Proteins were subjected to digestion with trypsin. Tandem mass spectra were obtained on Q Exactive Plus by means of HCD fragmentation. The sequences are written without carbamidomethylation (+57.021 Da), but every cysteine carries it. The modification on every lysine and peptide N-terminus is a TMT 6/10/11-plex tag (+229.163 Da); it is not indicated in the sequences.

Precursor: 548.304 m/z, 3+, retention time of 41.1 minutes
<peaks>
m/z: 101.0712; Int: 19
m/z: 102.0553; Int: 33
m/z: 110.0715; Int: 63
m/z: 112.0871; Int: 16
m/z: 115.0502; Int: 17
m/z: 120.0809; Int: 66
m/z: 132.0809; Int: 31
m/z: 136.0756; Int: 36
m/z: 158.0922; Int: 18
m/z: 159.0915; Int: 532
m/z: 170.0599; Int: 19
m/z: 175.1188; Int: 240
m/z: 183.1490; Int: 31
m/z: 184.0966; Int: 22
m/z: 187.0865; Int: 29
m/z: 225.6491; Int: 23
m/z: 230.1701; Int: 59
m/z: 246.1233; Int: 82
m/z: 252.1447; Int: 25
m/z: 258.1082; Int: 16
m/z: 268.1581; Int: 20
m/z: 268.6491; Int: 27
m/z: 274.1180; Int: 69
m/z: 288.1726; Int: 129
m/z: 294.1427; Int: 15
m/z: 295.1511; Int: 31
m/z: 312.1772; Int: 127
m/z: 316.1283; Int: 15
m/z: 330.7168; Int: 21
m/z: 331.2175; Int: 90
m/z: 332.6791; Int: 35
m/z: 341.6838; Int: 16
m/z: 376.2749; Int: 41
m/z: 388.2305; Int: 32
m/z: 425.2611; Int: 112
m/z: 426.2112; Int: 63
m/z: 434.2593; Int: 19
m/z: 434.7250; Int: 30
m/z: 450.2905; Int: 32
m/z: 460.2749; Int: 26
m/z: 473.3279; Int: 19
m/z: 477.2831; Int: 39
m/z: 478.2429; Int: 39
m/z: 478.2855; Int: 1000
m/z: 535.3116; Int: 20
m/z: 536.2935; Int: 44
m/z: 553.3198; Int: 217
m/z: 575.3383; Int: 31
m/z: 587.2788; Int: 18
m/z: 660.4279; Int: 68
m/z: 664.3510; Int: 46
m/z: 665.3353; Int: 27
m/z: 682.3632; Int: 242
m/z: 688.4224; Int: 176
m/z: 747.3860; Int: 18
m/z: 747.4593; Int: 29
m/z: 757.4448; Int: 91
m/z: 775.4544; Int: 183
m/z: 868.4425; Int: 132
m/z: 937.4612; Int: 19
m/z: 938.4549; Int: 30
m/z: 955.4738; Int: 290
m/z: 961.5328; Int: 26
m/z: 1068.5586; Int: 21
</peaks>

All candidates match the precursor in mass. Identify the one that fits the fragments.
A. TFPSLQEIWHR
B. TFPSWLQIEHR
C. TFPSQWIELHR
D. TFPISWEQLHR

Choose D, TFPISWEQLHR.

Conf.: 99%
Identified fragments:
175.1188  y1 +R
312.1772  y2 +H
425.2611  y3 +L
553.3198  y4 +Q
682.3632  y5 +E
341.6838  y5++
868.4425  y6 +W
434.7250  y6++
955.4738  y7 +S
478.2429  y7++
1068.5586  y8 +I
331.2175  b1 +T
478.2855  b2 +F
575.3383  b3 +P
688.4224  b4 +I
775.4544  b5 +S
961.5328  b6 +W
158.0922  y1-NH3
295.1511  y2-NH3
535.3116  y4-H2O
536.2935  y4-NH3
268.6491  y4-NH3++
664.3510  y5-H2O
665.3353  y5-NH3
332.6791  y5-H2O++
426.2112  y6-NH3++
937.4612  y7-H2O
938.4549  y7-NH3
460.2749  b2-H2O
757.4448  b5-H2O
450.2905  a2
660.4279  a4
747.4593  a5
246.1233  SW-CO internal
258.1082  EQ internal
274.1180  SW internal
316.1283  WE internal
101.0712  immonium Q
102.0553  immonium E
110.0715  immonium H
112.0871  immonium R-NH3
120.0809  immonium F
159.0915  immonium W
230.1701  intact tag